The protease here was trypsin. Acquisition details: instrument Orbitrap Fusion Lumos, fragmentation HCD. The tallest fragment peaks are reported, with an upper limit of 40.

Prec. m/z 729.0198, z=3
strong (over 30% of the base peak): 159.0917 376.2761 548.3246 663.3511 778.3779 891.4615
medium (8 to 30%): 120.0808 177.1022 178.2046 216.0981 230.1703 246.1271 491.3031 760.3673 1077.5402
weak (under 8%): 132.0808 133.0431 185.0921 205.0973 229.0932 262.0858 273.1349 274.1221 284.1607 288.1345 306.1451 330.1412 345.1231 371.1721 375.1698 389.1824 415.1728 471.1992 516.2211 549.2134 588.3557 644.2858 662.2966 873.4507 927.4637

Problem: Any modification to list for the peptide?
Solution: Yes. On the peptide: carbamidomethylation on C5 and a TMT 6/10/11-plex tag on K17.

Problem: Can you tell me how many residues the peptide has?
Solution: 17 amino acid residues.

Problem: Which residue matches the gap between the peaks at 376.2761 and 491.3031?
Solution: Observed 115.0270, residue mass 115.0269, matched to aspartate (D).

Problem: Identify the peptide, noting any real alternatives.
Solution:
1. GFTTC(cam)IVTNNWLDDGDK(tmt) [0.99]

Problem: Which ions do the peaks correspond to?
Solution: 376.2761 = y1, 491.3031 = y2, 548.3246 = y3, 663.3511 = y4, 778.3779 = y5, 891.4615 = y6, 1077.5402 = y7, 205.0973 = b2, 306.1451 = b3, 760.3673 = y5-H2O, 873.4507 = y6-H2O, 288.1345 = b3-H2O, 389.1824 = b4-H2O, 549.2134 = b5-H2O, 662.2966 = b6-H2O, 177.1022 = a2, 216.0981 = TN internal, 229.0932 = NN internal, 246.1271 = C(cam)I-CO internal, 262.0858 = TC(cam) internal, 274.1221 = C(cam)I internal, 330.1412 = TNN internal, 375.1698 = TC(cam)I internal, 415.1728 = NNW internal, 516.2211 = TNNW internal, 120.0808 = imm. F, 133.0431 = imm. C(cam), 159.0917 = imm. W, 230.1703 = intact tag

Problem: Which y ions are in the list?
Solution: y1, y2, y3, y4, y5, y6 and y7.